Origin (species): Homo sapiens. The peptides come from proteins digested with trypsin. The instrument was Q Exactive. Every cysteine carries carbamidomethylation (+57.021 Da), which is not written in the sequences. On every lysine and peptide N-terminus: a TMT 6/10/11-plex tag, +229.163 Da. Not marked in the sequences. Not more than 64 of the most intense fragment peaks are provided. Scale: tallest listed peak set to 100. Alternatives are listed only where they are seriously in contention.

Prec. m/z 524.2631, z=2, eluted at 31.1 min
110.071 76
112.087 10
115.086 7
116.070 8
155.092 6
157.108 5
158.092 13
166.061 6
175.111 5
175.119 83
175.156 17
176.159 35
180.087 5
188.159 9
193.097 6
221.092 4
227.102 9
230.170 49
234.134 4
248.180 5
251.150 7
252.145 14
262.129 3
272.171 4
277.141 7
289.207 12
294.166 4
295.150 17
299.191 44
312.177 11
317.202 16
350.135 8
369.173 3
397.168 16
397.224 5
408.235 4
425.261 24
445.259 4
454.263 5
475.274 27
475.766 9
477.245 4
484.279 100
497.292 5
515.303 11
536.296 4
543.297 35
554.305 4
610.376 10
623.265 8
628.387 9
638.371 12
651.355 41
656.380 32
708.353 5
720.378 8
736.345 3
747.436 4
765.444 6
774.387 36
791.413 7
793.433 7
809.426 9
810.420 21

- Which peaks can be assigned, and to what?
  m/z 175.119: y1
m/z 230.170: cleaved tag
m/z 651.355: y6
m/z 475.274: p-H3PO4++
m/z 397.168: b1
m/z 158.092: y1-NH3
m/z 112.087: R-NH3 immonium
m/z 157.108: y1-H2O
m/z 554.305: y5
m/z 272.171: y2
m/z 369.173: a1

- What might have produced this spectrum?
  S(ph)PPGQPR - firm

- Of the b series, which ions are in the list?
  b1.

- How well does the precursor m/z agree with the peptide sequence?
  Theory gives m/z 524.2629; the error is then +0.3 ppm.

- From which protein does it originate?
  Proline-rich protein 14 (PRR14, Q9BWN1), residues 8 to 14.

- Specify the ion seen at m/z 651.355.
  The m/z 651.355 peak is y6, meaning the last 6 residues (PPGQPR), charge 1+.